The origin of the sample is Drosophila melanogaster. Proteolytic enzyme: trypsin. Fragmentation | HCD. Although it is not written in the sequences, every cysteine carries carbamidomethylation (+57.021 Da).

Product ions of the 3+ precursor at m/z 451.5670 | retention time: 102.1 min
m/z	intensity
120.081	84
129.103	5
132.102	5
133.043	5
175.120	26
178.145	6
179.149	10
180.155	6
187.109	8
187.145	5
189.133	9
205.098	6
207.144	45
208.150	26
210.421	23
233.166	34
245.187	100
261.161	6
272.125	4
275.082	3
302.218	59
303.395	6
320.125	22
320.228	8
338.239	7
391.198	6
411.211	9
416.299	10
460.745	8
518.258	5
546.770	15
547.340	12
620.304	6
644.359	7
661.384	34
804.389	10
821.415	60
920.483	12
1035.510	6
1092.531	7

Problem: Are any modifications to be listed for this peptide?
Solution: No.

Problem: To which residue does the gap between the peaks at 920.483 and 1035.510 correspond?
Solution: The step is 115.027; aspartate (D) has residue mass 115.027 and matches it.

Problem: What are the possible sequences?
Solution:
1) IFGDVCNMLKR (99%)

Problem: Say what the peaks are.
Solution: 120.081 is Imm-F, 133.043 is Imm-C(cam), 175.120 is y1, 205.098 is int(FG), 233.166 is a2, 261.161 is b2, 272.125 is int(GDV), 275.082 is int(CN), 320.125 is int(FGD), 411.211 is y6++, 416.299 is y3, 460.745 is y7++, 518.258 is y8++, 546.770 is y9++, 547.340 is y4, 620.304 is y10++, 644.359 is y5-NH3, 661.384 is y5, 804.389 is y6-NH3, 821.415 is y6, 920.483 is y7, 1035.510 is y8, 1092.531 is y9

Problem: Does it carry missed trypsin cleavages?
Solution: Yes, 1; the enzyme did not cut after K10.